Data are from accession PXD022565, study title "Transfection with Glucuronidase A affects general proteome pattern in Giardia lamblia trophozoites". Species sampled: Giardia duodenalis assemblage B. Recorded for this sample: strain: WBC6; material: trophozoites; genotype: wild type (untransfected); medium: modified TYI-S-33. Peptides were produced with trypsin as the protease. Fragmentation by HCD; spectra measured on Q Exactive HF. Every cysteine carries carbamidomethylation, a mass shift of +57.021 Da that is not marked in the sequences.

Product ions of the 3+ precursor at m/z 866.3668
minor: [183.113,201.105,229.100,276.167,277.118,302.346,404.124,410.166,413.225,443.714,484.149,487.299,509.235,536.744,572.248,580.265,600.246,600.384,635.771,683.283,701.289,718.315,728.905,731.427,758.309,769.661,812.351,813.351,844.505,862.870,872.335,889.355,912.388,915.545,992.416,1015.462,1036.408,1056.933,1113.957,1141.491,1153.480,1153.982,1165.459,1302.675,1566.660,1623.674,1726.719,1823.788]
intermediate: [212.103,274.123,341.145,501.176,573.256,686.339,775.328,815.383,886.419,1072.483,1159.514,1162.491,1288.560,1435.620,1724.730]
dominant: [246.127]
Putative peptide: CIPNECVTGMFESGEAEICHTR
How sure: firm
Not ruled out: none in contention
Mods: only the fixed ones
Monoisotopic mass: 2596.0815 Da
Error: -1.1 ppm
Matched intensity: 77%
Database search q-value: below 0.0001
Observed mass: 2596.079 Da
Residues the ladder does not order: C1-I2, T21-R22
Assignments: 276.17: y(2) +TR; 413.23: y(3) +H; 573.26: y(4) +C; 686.34: y(5) +I; 815.38: y(6) +E; 886.42: y(7) +A; 443.71: y(7)++; 1015.46: y(8) +E; 1072.48: y(9) +G; 536.74: y(9)++; 1159.51: y(10) +S; 580.27: y(10)++; 1288.56: y(11) +E; 1435.62: y(12) +F; 718.32: y(12)++; 1566.66: y(13) +M; 1623.67: y(14) +G; 812.35: y(14)++; 1724.73: y(15) +T; 862.87: y(15)++; 1823.79: y(16) +V; 992.42: y(17)++ +C; 1056.93: y(18)++ +E; 1113.96: y(19)++ +N; 274.12: b(2) +CI; 1141.49: y(10)-H2O; 635.77: y(11)-H2O++; 775.33: y(13)-NH3++; 1153.48: y(20)-H2O++; 1153.98: y(20)-NH3++; 246.13: a(2); 212.10: int. PN; 277.12: int. FE; 341.15: int. PNE; 404.12: int. NEC; 501.18: int. PNEC; 600.25: int. PNECV; 701.29: int. PNECVT